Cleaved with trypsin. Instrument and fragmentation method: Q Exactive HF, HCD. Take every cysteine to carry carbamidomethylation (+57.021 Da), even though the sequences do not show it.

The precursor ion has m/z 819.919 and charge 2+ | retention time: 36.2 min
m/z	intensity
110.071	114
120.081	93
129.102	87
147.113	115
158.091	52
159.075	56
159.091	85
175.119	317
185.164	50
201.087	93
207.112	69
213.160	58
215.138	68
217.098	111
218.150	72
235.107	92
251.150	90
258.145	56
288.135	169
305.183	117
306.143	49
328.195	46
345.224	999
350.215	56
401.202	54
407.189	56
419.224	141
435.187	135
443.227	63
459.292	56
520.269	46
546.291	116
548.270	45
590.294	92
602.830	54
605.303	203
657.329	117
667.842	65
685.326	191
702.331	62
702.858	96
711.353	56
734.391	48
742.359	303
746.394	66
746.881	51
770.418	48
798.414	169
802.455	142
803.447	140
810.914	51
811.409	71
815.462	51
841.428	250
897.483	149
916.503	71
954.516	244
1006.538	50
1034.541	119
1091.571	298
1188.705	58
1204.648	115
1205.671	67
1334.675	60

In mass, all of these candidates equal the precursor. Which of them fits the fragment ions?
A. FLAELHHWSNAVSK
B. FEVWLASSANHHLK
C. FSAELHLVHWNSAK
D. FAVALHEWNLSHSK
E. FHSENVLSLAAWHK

Answer C: FSAELHLVHWNSAK. For the b and y ions, the match counts are 4 for A, 3 for B, 25 for C, 3 for D and 3 for E.

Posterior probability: 0.99
Ion assignments: y(6)+ at 742.359, y(9)+ at 1091.571, y(7)+ at 841.428, y(8)+ at 954.516, y(5)+ at 605.303, b(6)+ at 685.326, b(3)-H2O+ at 288.135, b(7)+ at 798.414, b(8)+ at 897.483, y(4)+ at 419.224, b(4)+ at 435.187, b(9)+ at 1034.541, y(3)+ at 305.183, y(9)++ at 546.291, y(1)+ at 147.113, y(10)+ at 1204.648, immonium H at 110.071, b(2)-H2O+ at 217.098, internal AE at 201.087, immonium F at 120.081, b(2)+ at 235.107, internal LH at 251.150, y(1)-H2O+ at 129.102, immonium W at 159.091, y(2)+ at 218.150, parent-NH3++ at 811.409, a(2)+ at 207.112, y(13)++ at 746.394, b(11)++ at 667.842, b(11)+ at 1334.675, internal LV at 213.160, a(4)+ at 407.189, internal SA at 159.075, b(12)++ at 711.353, y(10)++ at 602.830, internal SAEL at 401.202, b(13)++ at 746.881, parent-H2O++ at 810.914, internal LV-CO at 185.164, b(3)+ at 306.143, a(7)+ at 770.418, b(5)+ at 548.270